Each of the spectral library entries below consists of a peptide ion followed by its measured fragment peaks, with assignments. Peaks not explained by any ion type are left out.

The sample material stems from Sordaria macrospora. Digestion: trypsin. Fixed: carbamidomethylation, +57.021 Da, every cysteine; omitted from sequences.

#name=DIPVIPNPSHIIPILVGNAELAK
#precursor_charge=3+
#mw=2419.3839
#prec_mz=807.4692
mz | Relative intensity | Ion
183.149 | 105 | int IP-CO
197.129 | 549 | int PV
201.124 | 354 | a2
211.145 | 103 | int IP
212.103 | 45 | int PN
229.118 | 53 | b2
310.212 | 227 | int IPV
324.229 | 66 | int IIP
326.172 | 60 | b3
331.233 | 43 | y3
425.240 | 99 | b4
435.233 | 56 | int PSHI
533.247 | 65 | int PNPSH
548.320 | 76 | int PSHII
645.355 | 37 | y6
646.332 | 247 | int PNPSHI
702.380 | 277 | y7
801.448 | 207 | y8
914.530 | 240 | y9
1027.610 | 60 | y10
1124.665 | 999 | y11
1237.752 | 222 | y12
1350.836 | 32 | y13
1351.827 | 44 | y13 iso1
1671.970 | 83 | y16
1883.076 | 534 | y18
END
Assignment confidence: 0.99

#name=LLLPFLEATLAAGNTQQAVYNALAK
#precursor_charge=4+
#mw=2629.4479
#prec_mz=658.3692
mz | Relative intensity | Ion
187.145 | 48 | int TL-CO
199.181 | 649 | a2
200.103 | 53 | int QA
215.140 | 50 | int TL
217.134 | 127 | int PF-CO
218.150 | 202 | y2
227.175 | 999 | b2
230.114 | 64 | int TQ
245.129 | 166 | int PF
278.112 | 49 | int YN
299.172 | 59 | int QAV
331.232 | 100 | y3
340.260 | 141 | b3
349.150 | 75 | int YNA
358.212 | 224 | int LPF
402.273 | 62 | y4
487.252 | 151 | int PFLE
516.313 | 151 | y5
558.294 | 101 | int PFLEA
584.378 | 139 | b5
679.377 | 725 | y6
697.466 | 75 | b6
778.448 | 521 | y7
826.501 | 133 | b7
849.483 | 841 | y8
977.541 | 403 | y9
980.578 | 234 | b9-H2O
1105.587 | 74 | y10
1206.641 | 88 | y11
END
Assignment confidence: 0.99

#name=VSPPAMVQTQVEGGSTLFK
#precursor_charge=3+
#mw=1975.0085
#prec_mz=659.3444
mz | Relative intensity | Ion
147.113 | 115 | y1
159.113 | 129 | a2
169.097 | 81 | b2-H2O
187.108 | 148 | b2
228.134 | 107 | int VQ
230.114 | 222 | int QT
266.149 | 141 | b3-H2O
294.180 | 227 | y2
300.136 | 51 | int PAM
397.189 | 225 | int PPAM
407.264 | 72 | y3
496.258 | 414 | int PPAMV
508.309 | 59 | y4
583.291 | 324 | b6
624.317 | 380 | int PPAMVQ
652.360 | 116 | y6
682.362 | 120 | b7
709.387 | 830 | y7
810.411 | 119 | b8
820.413 | 256 | y8-H2O
838.429 | 999 | y8
937.499 | 635 | y9
1039.519 | 109 | b10
1048.525 | 98 | y10-NH3
1166.586 | 81 | y11
END
Assignment confidence: 0.99

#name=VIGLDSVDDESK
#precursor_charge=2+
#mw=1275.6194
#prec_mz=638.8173
mz | Relative intensity | Ion
143.117 | 54 | int IG-CO
147.113 | 11 | y1
171.113 | 58 | int IG
185.165 | 999 | a2
213.160 | 292 | b2
234.144 | 63 | y2
270.181 | 227 | b3
286.138 | 19 | int GLD
345.176 | 46 | y3-H2O
363.187 | 48 | y3
373.170 | 14 | int GLDS
399.225 | 16 | int IGLD
478.215 | 105 | y4
593.241 | 155 | y5
692.305 | 70 | y6
779.344 | 269 | y7
894.367 | 421 | y8
1007.447 | 78 | y9
1046.459 | 62 | y10-H2O
1064.472 | 884 | y10
1177.560 | 26 | y11
END
Assignment confidence: 0.99